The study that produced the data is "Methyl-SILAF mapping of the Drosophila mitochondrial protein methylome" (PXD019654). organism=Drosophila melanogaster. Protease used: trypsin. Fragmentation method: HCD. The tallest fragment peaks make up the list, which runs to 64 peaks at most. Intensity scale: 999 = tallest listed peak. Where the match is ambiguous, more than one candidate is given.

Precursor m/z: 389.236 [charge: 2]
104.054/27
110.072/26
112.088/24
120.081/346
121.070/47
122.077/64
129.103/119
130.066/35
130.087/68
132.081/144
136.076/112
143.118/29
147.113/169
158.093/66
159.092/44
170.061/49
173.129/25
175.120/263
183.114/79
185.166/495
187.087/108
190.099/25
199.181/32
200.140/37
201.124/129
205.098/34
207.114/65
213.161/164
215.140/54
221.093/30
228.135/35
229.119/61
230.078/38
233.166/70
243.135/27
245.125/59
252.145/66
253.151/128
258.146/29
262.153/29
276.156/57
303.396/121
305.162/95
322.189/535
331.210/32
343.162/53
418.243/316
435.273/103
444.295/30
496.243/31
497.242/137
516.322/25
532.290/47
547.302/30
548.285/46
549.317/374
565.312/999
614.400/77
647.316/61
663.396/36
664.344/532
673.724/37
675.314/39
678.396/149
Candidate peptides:
* VLFGVSR [very strong]
Backbone bonds with an ion: 5 of 6; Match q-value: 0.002
Annotation:
- y5, 565.312
- a2, 185.166
- immonium F, 120.081
- y4, 418.243
- y1, 175.120
- b2, 213.161
- y6, 678.396
- y1-NH3, 158.093
- y2-NH3, 245.125
- y5-NH3, 548.285
- int(FG), 205.098
- y5-H2O, 547.302
- y2, 262.153
- b5, 516.322
- immonium R-NH3, 112.088